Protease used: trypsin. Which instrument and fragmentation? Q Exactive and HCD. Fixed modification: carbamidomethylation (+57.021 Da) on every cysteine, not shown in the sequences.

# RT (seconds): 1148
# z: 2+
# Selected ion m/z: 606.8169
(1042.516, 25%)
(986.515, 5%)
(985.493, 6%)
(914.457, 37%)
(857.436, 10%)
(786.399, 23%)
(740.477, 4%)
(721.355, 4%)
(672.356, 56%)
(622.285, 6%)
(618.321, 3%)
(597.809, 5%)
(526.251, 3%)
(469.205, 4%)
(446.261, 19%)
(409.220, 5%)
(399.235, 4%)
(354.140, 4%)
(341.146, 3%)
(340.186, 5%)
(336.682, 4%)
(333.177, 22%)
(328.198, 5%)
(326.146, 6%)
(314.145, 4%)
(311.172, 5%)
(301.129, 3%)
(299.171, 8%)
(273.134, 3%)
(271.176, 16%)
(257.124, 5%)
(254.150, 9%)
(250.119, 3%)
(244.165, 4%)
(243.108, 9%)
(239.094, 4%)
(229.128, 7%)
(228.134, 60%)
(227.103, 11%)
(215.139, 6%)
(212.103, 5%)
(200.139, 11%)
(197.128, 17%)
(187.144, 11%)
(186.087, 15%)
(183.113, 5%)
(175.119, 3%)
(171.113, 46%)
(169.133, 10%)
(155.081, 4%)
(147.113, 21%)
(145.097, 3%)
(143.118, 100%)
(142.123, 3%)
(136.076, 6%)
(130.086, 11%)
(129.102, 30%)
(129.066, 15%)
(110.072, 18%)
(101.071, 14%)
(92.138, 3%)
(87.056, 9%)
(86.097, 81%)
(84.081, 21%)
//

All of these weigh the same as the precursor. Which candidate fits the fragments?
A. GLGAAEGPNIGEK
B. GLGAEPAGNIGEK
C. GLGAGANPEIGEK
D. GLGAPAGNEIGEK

Option C. Counting the matched b and y ions gives 9 for A, 9 for B, 13 for C and 9 for D.

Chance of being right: 0.99
Ions assigned: 147.113 [y1]; 333.177 [y3]; 446.261 [y4]; 672.356 [y6]; 336.682 [y6²⁺]; 786.399 [y7]; 857.436 [y8]; 914.457 [y9]; 985.493 [y10]; 1042.516 [y11]; 171.113 [b2]; 228.134 [b3]; 299.171 [b4]; 129.102 [y1-H2O]; 130.086 [y1-NH3]; 409.220 [b6-H2O]; 143.118 [a2]; 200.139 [a3]; 271.176 [a4]; 597.809 [p-H2O²⁺]; 101.071 [int GA-CO]; 129.066 [int GA]; 186.087 [int AN]; 212.103 [int NP]; 227.103 [int PE]; 243.108 [int GAN]; 257.124 [int GAGA]; 314.145 [int AGAN]; 340.186 [int PEI]; 341.146 [int NPE]; 526.251 [int PEIGE]; 84.081 [imm. K-NH3]; 86.097 [imm. L/I]; 87.056 [imm. N]